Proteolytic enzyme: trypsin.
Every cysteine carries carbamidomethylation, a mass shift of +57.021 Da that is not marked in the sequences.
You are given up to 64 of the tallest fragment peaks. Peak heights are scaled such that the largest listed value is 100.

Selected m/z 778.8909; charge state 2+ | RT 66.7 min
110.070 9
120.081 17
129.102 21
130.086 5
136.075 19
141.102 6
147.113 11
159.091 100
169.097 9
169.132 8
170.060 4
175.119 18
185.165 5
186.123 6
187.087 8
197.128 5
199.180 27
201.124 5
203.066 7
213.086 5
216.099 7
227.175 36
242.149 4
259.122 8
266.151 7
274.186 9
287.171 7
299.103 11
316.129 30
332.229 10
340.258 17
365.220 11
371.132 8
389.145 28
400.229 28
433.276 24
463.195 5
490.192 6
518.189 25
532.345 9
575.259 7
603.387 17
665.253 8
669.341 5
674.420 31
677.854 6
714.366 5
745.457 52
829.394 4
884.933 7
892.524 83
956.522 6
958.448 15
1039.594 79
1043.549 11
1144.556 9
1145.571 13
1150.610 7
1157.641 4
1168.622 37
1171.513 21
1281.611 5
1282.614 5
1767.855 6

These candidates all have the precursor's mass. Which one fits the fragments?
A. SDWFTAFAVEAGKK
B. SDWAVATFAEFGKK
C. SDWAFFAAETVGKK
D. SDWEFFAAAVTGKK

D. Number of matched b and y ions: 6 for A, 6 for B, 7 for C and 14 for D.

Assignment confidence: firm
Identified fragments:
F immonium 120.08
y1-H2O 129.10
y1-NH3 130.09
y1 147.11
W immonium 159.09
internal-GK 186.12
internal-VT 201.12
b2 203.07
internal-AAV 242.15
internal-TGK 287.17
internal-WE 316.13
y3 332.23
b3-H2O 371.13
b3 389.15
y4 433.28
internal-WEF 463.20
a4 490.19
b4 518.19
y5 532.35
y6 603.39
b5 665.25
y12-NH3++ 669.34
y7 674.42
y12++ 677.85
y8 745.46
y9 892.52
y10 1039.59